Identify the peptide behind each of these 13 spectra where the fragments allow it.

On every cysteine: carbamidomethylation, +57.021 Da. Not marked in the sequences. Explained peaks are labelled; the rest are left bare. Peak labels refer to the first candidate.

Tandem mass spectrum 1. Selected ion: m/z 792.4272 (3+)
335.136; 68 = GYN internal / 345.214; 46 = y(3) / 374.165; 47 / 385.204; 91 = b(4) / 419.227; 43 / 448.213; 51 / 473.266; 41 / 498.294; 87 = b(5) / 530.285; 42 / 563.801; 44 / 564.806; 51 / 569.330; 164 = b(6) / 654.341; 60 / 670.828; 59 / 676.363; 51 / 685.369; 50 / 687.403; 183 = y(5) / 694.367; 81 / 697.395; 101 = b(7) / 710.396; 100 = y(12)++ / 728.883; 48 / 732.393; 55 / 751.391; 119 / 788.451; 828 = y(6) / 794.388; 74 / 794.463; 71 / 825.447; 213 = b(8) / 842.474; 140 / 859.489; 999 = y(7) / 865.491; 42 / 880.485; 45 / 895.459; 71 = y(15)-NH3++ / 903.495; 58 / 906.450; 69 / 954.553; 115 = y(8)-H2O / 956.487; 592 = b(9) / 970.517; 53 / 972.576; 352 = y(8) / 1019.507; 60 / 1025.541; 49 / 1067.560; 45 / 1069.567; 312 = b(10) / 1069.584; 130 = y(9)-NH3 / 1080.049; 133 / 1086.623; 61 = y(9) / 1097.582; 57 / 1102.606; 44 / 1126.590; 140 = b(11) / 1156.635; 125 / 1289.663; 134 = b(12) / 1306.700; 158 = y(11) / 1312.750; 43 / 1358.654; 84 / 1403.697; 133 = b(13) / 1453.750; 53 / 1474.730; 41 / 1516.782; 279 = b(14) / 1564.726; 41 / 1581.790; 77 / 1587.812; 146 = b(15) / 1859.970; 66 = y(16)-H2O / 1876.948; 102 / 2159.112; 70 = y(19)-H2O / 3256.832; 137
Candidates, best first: {"VVGELAQQMIGYNLATK[hydroxyisobutyryl]QTPK": "90%"}
Monoisotopic mass: 2374.2566 Da | Neutral mass: 2374.260 Da | Residues the ladder does not order: V1-E4, K17-Q18, T19-K21

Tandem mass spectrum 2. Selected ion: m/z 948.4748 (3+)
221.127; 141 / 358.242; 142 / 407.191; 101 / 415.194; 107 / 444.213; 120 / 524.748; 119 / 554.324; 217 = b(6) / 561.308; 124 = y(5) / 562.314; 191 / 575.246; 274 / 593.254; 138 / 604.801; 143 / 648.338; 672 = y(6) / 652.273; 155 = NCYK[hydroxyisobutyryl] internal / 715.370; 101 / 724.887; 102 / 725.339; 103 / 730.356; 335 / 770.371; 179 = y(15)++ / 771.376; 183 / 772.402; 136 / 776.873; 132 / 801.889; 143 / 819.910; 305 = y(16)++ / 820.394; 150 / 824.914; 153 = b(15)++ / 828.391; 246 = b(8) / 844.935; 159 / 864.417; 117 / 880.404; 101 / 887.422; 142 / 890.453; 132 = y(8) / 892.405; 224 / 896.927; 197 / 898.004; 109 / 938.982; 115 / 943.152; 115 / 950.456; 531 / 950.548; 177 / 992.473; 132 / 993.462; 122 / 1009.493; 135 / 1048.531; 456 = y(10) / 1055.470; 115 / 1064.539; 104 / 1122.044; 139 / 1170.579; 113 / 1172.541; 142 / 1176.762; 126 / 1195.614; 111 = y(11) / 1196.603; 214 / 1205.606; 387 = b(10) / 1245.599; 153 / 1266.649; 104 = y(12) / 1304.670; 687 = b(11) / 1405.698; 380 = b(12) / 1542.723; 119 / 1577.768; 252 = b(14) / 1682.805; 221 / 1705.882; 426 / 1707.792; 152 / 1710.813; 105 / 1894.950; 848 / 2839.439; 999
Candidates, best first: {"IAVAAQNCYK[hydroxyisobutyryl]VTN[Deamidated]GAFTGEISPGM[Oxidation]IK": "35%"}
Neutral mass: 2842.403 Da

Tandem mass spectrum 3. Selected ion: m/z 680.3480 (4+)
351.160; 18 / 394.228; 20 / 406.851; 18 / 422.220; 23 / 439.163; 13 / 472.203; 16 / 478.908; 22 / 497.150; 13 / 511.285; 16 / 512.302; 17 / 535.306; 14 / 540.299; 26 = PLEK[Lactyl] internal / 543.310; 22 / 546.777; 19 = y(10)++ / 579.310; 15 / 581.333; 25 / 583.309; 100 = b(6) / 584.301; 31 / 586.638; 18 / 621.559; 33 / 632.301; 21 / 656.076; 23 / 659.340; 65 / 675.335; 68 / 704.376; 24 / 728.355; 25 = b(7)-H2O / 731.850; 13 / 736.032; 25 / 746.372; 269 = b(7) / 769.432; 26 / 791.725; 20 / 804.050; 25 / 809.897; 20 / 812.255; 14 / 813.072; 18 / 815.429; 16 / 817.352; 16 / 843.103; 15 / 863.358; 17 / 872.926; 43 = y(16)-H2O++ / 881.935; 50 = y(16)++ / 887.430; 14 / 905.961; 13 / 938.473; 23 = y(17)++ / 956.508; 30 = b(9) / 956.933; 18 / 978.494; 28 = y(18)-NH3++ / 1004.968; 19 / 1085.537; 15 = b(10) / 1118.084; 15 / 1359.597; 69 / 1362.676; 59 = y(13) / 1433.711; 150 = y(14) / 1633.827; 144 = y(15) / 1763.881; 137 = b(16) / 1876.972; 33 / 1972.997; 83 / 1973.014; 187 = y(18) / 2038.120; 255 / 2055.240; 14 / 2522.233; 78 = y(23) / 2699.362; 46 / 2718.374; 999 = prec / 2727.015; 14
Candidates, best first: {"PVIGSEYPLEK[Lactyl]AAQAHEDIIHGSGK": "40%"}
Neutral mass: 2717.363 Da

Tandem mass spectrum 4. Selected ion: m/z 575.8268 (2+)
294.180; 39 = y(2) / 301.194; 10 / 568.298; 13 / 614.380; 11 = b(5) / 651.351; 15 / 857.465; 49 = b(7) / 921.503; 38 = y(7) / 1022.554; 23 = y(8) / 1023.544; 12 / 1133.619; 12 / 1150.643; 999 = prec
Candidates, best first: {"KTAK[Lactyl]LQDFK": "35%"}
Neutral mass: 1149.639 Da

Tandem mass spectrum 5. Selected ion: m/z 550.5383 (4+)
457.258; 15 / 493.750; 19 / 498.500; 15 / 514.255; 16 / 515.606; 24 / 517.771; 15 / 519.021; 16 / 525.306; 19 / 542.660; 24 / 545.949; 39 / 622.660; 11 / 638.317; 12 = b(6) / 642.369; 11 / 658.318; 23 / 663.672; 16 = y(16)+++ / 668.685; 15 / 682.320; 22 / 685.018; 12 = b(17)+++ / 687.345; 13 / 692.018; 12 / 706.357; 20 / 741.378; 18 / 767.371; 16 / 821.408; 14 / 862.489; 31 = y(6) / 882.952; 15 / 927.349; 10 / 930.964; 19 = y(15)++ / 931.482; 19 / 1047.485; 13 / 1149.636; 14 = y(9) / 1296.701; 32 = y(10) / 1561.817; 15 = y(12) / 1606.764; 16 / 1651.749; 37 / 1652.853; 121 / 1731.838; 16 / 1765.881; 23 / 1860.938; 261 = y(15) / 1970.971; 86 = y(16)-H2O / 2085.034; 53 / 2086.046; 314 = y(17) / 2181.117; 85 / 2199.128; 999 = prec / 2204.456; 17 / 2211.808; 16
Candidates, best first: {"LPQPSDQHFTSVVHQK[hydroxyisobutyryl]HK": "35%"}
Neutral mass: 2198.124 Da

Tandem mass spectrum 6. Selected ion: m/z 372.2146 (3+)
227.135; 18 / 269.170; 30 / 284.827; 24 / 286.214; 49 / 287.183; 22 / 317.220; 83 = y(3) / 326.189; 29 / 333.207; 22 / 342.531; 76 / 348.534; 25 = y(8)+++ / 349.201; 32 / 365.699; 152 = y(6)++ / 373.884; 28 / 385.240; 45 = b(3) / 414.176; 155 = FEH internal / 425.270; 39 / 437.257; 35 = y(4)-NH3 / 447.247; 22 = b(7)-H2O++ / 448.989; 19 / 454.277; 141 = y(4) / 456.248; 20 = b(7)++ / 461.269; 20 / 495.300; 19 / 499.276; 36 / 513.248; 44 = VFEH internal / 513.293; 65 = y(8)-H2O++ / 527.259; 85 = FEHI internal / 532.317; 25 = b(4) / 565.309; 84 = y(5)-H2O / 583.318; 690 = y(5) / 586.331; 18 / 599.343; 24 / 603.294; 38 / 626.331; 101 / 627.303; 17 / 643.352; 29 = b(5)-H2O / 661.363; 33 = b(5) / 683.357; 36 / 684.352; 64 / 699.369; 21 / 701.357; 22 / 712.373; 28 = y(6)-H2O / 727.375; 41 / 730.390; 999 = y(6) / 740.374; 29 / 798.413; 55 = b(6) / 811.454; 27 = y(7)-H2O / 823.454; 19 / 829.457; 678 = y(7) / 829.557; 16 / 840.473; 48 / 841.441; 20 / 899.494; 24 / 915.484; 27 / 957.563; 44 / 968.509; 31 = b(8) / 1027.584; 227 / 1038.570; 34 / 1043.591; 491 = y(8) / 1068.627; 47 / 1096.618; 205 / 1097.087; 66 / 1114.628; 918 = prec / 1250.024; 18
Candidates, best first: {"AK[hydroxyisobutyryl]VFEHIGK": "85%"}
Monoisotopic mass: 1113.6182 Da | Neutral mass: 1113.622 Da | Residues the ladder does not order: none

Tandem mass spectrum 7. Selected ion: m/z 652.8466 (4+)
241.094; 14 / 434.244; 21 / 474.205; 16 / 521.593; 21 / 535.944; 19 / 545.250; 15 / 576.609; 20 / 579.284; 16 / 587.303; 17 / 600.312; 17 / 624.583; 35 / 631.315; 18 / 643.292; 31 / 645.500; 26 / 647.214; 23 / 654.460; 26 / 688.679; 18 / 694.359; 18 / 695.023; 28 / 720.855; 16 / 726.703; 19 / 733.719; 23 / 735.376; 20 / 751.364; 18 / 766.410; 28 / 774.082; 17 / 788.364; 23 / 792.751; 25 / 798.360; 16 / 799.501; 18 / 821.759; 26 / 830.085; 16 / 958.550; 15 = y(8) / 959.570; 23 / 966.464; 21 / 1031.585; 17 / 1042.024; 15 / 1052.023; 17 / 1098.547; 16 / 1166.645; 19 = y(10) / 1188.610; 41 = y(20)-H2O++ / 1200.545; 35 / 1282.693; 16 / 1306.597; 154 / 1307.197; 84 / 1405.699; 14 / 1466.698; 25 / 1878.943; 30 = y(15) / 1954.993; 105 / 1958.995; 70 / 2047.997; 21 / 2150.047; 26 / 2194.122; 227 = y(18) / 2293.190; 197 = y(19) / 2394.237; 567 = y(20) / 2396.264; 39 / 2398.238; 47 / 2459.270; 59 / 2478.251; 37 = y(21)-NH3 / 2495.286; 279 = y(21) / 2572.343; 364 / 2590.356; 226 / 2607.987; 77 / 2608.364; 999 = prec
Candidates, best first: {"LTTVLTTHHHWDHAGGNEKLVK[GG]": "30%", "LTTVLTTHHHWDHAGGNEK[GG]LVK": "10%"}
Neutral mass: 2607.357 Da

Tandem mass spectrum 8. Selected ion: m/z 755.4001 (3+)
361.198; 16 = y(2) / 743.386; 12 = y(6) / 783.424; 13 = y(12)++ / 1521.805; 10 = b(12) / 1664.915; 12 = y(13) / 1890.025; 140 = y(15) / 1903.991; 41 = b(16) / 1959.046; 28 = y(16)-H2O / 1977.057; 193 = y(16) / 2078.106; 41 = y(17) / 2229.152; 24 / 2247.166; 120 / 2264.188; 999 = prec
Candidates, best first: {"WTSPQVIK[hydroxyisobutyryl]ETHKPLGDWR": "25%", "WTSPQVIKETHK[hydroxyisobutyryl]PLGDWR": "10%"}
Neutral mass: 2263.178 Da

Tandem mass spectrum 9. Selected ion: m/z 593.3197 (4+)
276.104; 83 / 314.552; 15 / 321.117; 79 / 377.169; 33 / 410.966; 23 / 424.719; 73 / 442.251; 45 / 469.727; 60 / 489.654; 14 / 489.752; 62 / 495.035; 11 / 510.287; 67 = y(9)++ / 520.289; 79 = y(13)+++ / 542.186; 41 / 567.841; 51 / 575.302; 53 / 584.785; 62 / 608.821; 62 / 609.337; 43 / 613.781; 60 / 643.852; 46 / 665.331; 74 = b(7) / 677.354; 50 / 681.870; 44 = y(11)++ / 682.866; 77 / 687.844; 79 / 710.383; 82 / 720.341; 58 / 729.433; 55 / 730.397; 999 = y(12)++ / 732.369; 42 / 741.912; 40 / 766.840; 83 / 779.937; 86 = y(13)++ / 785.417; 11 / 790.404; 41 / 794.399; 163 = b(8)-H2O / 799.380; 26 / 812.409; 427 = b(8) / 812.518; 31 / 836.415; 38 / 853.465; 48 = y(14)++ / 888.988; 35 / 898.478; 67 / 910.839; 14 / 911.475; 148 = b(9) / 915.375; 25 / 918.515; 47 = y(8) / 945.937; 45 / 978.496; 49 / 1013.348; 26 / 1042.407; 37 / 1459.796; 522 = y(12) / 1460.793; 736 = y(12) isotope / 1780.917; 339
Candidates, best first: {"NGHVGISFVPK[hydroxyisobutyryl]ETGEHLVHVK": "40%"}
Neutral mass: 2369.250 Da

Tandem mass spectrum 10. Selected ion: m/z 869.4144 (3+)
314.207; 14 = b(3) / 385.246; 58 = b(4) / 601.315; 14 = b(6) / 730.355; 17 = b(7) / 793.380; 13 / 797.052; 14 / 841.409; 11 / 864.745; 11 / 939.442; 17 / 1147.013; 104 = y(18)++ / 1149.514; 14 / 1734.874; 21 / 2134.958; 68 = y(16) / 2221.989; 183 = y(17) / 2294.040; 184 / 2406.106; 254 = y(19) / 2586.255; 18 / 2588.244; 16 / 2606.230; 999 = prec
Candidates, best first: {"SLIASEEEYSTK[hydroxyisobutyryl]EDKYEEEIK": "20%", "SLIASEEEYSTKEDK[hydroxyisobutyryl]YEEEIK": "15%"}
Neutral mass: 2605.221 Da

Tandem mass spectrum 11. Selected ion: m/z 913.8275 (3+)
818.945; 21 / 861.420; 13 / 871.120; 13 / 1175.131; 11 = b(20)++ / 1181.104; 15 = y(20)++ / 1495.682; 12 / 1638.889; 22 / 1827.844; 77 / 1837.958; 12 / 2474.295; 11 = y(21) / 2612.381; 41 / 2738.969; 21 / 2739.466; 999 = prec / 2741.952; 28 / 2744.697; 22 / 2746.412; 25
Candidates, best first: {"KHLPESLK[hydroxyisobutyryl]VYGTVFHINQGNPFK": "15%", "KHLPESLKVYGTVFHINQGNPFK[hydroxyisobutyryl]": "10%", "K[hydroxyisobutyryl]HLPESLKVYGTVFHINQGNPFK": "5%"}
Neutral mass: 2738.461 Da

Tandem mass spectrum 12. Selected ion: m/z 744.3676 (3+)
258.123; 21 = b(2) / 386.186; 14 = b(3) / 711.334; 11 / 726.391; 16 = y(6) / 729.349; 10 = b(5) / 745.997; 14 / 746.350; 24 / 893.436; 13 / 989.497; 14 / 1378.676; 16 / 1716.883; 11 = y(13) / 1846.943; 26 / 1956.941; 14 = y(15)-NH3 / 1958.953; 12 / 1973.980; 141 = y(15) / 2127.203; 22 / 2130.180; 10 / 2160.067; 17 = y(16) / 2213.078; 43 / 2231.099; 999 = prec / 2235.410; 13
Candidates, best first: {"AWQEK[hydroxyisobutyryl]NHPWLELSDVHR": "40%"}
Neutral mass: 2230.081 Da

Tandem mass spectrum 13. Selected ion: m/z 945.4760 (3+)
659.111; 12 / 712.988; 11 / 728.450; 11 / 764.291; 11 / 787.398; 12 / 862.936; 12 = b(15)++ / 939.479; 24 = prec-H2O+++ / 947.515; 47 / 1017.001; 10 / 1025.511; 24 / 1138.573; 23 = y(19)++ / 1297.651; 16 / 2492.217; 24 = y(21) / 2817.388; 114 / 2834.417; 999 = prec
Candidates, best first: {"QLTSENLQSK[hydroxyisobutyryl]TTGLHVTEYEDNLK": "25%"}
Neutral mass: 2833.406 Da

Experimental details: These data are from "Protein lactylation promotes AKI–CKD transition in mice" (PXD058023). Biological source: Mus musculus. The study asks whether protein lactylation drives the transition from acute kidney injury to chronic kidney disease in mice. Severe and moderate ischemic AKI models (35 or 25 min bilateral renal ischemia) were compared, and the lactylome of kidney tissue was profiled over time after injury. The digest was prepared with trypsin. Instrument used: timsTOF Pro. Peaks come from MaxQuant's processed lists, in which most multiply charged fragments are given as 1+.